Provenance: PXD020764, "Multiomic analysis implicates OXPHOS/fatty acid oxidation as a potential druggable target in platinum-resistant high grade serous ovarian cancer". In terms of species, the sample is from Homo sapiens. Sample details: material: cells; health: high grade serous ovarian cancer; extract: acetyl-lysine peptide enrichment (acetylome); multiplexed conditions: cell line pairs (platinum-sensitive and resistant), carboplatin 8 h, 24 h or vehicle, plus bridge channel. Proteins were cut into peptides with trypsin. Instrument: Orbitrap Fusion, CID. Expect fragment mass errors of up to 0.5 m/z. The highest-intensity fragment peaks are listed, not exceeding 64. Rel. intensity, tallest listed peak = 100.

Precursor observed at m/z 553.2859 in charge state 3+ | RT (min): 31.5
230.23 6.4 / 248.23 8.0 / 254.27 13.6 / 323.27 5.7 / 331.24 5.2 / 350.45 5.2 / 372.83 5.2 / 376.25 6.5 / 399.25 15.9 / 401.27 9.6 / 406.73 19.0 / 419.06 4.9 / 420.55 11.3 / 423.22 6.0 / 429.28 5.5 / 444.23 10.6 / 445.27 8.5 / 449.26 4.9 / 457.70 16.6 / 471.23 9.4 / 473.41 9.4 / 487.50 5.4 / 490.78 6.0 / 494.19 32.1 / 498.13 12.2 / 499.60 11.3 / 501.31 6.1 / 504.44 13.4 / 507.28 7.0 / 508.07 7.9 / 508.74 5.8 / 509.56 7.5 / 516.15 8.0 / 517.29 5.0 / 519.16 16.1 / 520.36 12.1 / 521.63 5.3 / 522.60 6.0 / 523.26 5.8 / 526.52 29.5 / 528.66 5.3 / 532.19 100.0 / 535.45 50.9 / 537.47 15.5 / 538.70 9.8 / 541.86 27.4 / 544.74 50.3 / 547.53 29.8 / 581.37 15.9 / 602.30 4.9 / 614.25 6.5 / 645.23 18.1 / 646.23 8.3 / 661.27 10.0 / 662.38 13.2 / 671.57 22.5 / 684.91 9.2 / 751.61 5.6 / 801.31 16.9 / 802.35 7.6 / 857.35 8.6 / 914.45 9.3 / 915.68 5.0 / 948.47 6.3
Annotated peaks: 323.27 y5²⁺, 372.83 y6²⁺, 399.25 y3, 401.27 y7²⁺ or a2, 457.70 b7²⁺, 494.19 y8²⁺, 498.13 y4, 507.28 b8²⁺, 522.60 y9²⁺, 547.53 precursor-H2O³⁺, 614.25 b4, 645.23 y5, 646.23 y5 13C, 801.31 y7, 802.35 y7 13C, 857.35 b6, 914.45 b7
Likeliest peptide: [TMT6plex]-AQANGWGVM[Oxidation]VSHR - 99%
Mods: a TMT 6/10/11-plex tag on the N-terminus and oxidation on M9 | Molecular formula: C68[13C]4H113N22[15N]O20S | Theoretical neutral mass: 1656.8357 Da | Matched intensity: 25% | Bond coverage: 7 of 12 | Taxon: Homo sapiens | Stretches of unproven order: A1-N4, S11-R13